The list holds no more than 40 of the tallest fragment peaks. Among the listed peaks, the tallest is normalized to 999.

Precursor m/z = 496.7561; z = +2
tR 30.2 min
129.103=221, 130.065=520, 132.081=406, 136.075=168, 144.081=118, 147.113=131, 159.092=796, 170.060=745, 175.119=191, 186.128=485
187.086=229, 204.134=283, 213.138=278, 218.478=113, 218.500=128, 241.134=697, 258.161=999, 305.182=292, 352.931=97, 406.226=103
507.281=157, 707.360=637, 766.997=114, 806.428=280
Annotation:
| m/z | ion |
|---|---|
| 147.11 | y1+ +K |
| 204.13 | y2+ +G |
| 305.18 | y3+ +T |
| 406.23 | y4+ +T |
| 507.28 | y5+ +T |
| 707.36 | y7+ +AE |
| 806.43 | y8+ +V |
| 129.10 | y1-H2O+ |
| 258.16 | a2+ |
| 159.09 | imm(W) |
Best match: WVAETTTGK
Confidence: very high, 99%
Next best: none in contention
Modified residues: none
Theoretical neutral mass: 991.4975 Da
Matched intensity: 48%
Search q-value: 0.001
Neutral mass: 991.498 Da

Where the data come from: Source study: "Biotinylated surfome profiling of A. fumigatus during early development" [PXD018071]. Taxon: Aspergillus fumigatus CEA10. Sample conditions: strain: CEA10; extract: SDS buffer extract. The proteins were cleaved with trypsin. Instrument | Q Exactive HF.